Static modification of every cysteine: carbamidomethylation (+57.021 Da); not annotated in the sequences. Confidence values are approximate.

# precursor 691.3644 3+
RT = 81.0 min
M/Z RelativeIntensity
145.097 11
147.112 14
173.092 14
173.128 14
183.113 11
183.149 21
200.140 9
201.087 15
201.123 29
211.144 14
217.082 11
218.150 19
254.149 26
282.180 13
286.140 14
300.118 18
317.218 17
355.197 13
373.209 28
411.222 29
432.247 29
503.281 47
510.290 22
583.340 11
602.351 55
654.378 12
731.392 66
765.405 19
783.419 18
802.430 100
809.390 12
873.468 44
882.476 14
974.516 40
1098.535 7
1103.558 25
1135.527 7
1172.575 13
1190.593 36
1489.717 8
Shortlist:
#1 LSATPIAEVSETAAEVADVAK: high
Mods: none | Elemental formula: C89H150N22O34 | Calculated monoisotopic mass: 2071.0685 Da | Explained intensity: 94% | Bond coverage: 17 of 20 | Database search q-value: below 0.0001 | Protein: AMP-activated protein kinase glycogen-binding domain-containing protein (SMACR_07073, A0A8S8ZLW7) | Protein positions: 956-976 | Organism: Sordaria macrospora | Precursor neutral mass: 2071.071 Da
Fragment assignments:
* 145.097 = int AT-CO
* 147.112 = y1
* 173.092 = int AT
* 173.128 = a2
* 183.113 = b2-H2O
* 183.149 = int PI-CO
* 200.140 = y2-H2O
* 201.087 = int AE
* 201.123 = b2
* 211.144 = int PI
* 217.082 = int SE
* 218.150 = y2
* 254.149 = b3-H2O
* 282.180 = int PIA
* 286.140 = int VAD
* 317.218 = y3
* 355.197 = b4-H2O
* 373.209 = b4
* 411.222 = int PIAE
* 432.247 = y4
* 503.281 = y5
* 510.290 = int PIAEV
* 583.340 = b6
* 602.351 = y6
* 654.378 = b7
* 731.392 = y7
* 765.405 = b8-H2O
* 783.419 = b8
* 802.430 = y8
* 873.468 = y9
* 974.516 = y10
* 1103.558 = y11
* 1172.575 = y12-H2O
* 1190.593 = y12
* 1489.717 = y15

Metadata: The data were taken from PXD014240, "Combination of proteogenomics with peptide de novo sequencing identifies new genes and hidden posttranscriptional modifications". Sample source (organism): Sordaria macrospora. Conditions of this sample: strain: R19027 (wild type); genotype: wild type; genome: PRJNA391581; material: mycelium; time: 7 days; medium: BMM liquid medium; method: trypsin digestion, pH 8. The peptides come from proteins digested with trypsin.